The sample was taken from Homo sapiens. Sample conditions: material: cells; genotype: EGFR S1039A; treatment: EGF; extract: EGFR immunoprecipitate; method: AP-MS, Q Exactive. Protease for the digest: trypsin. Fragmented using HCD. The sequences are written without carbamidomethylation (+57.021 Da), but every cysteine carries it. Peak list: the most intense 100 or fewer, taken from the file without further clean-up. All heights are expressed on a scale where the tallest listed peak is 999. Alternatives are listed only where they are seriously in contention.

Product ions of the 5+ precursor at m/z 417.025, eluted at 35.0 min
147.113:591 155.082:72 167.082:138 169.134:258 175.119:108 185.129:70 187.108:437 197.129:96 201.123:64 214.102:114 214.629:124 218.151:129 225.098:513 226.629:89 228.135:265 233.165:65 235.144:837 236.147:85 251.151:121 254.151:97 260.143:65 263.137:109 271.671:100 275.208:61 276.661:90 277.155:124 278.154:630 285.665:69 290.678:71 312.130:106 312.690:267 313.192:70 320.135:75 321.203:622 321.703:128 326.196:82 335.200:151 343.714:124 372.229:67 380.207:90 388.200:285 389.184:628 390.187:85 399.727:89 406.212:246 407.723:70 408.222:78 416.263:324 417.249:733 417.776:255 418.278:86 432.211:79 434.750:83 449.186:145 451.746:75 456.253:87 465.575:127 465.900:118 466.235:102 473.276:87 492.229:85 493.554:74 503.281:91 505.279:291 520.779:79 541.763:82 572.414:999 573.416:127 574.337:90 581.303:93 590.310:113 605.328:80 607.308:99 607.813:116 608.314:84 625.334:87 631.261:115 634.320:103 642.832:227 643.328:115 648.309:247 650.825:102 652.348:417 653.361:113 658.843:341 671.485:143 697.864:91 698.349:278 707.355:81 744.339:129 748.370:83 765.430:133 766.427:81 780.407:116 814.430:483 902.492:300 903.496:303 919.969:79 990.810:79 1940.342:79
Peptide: KKDTPVQASSHHLFVQMK, near certain
Formula: C92H149N27O26S; Calculated monoisotopic mass: 2080.0888 Da; Intensity explained: 40%; Protein match: Dedicator of cytokinesis protein 4 (DOCK4, Q8N1I0); Location: 190-207; Species: Homo sapiens; Order not shown by the fragments: K1-D3, S9-H11
Ion assignments: 147.113 [y(1)+] | 228.135 [b(4)-H2O++] | 260.143 [y(2)-H2O+] | 276.661 [b(5)-H2O++] | 277.155 [b(5)-NH3++] | 278.154 [y(2)+] | 285.665 [b(5)++] | 312.130 [int SSH] | 326.196 [b(6)-H2O++] | 335.200 [b(6)++] | 372.229 [b(3)+] | 388.200 [y(3)-H2O+] | 389.184 [y(3)-NH3+] | 390.187 [y(3)-NH3+ M+1] | 406.212 [y(3)+] | 434.750 [b(8)++] | 449.186 [int SSHH] | 451.746 [y(7)++] | 456.253 [b(4)-NH3+] | 473.276 [b(4)+] | 505.279 [y(4)+] | 581.303 [b(11)-H2O++] | 590.310 [b(11)++] | 607.308 [y(10)++] | 607.813 [y(10)++ M+1] | 608.314 [y(10)++ M+2] | 634.320 [y(11)-NH3++] | 642.832 [y(11)++] | 643.328 [y(11)++ M+1] | 652.348 [y(5)+] | 658.843 [b(12)++] | 697.864 [y(12)-H2O++] | 698.349 [y(12)-NH3++] | 765.430 [y(6)+] | 766.427 [y(6)+ M+1] | 780.407 [b(14)-NH3++] | 902.492 [y(7)+] | 903.496 [y(7)+ M+1]